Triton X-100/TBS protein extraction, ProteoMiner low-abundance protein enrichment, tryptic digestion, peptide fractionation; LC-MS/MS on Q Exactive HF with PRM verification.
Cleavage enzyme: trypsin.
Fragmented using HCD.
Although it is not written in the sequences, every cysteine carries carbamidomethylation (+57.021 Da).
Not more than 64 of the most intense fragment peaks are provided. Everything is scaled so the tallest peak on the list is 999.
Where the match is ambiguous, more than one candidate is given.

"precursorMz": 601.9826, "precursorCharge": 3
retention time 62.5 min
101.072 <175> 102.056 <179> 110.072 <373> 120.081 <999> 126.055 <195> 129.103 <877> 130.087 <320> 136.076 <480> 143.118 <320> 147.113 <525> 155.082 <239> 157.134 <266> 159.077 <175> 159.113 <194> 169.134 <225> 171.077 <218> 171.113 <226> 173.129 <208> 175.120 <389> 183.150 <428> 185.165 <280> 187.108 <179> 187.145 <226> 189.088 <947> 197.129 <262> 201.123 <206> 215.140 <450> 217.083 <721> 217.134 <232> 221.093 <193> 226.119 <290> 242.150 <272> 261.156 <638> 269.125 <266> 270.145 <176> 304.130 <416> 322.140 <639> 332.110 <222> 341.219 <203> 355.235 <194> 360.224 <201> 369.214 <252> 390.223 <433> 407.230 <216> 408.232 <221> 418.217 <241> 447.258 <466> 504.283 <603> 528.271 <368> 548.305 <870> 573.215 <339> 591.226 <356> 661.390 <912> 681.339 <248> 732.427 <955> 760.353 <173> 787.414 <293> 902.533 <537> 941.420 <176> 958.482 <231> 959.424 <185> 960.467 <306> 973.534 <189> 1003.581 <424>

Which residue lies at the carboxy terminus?
Lysine (K).

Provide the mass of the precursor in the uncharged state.
Applying (m/z − 1.00728) × 3 yields 1802.926 Da.

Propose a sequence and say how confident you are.
SEDTTGPITGLALTSVNK
Estimated confidence: 99%

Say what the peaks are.
147.113 is y1; 261.156 is y2; 360.224 is y3; 447.258 is y4; 548.305 is y5; 661.390 is y6; 732.427 is y7; 902.533 is y9; 1003.581 is y10; 217.083 is b2; 332.110 is b3; 591.226 is b6; 129.103 is y1-H2O; 130.087 is y1-NH3; 573.215 is b6-H2O; 941.420 is b10-H2O; 189.088 is a2; 242.150 is internal GLA; 355.235 is internal GLAL; 369.214 is internal TGPI; 102.056 is immonium E

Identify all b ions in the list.
b2, b3 and b6.

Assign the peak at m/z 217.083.
The signal at m/z 217.083 corresponds to b2, namely the first 2 residues (SE), charge 1+.

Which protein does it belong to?
Golgi-specific brefeldin A-resistance guanine nucleotide exchange factor 1 (GBF1, Q92538), residues 74 to 91.